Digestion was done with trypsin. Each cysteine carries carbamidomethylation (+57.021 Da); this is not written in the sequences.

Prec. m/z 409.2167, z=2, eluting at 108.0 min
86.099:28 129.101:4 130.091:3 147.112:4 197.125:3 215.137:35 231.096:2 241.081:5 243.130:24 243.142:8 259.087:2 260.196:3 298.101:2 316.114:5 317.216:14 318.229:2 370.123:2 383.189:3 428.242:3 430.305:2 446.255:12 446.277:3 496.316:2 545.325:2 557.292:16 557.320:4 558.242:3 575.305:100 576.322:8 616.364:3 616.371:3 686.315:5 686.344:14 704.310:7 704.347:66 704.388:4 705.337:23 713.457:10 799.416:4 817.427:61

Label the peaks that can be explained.
147.112 [y1]; 260.196 [y2]; 317.216 [y3]; 446.255 [y4]; 575.305 [y5]; 704.347 [y6]; 243.130 [b2]; 558.242 [b5]; 129.101 [y1-H2O]; 428.242 [y4-H2O]; 557.292 [y5-H2O]; 686.344 [y6-H2O]; 215.137 [a2]; 817.427 [precursor]; 298.101 [int. EEG-H2O]; 316.114 [int. EEG]; 86.099 [imm(L/I)]

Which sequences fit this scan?
LEEEGLK
Reliability: 99%

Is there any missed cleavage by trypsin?
The peptide contains none.

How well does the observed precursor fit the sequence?
The m/z should be 409.2187 in theory, so the error is -5.0 ppm.

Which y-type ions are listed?
y1, y2, y3, y4, y5 and y6.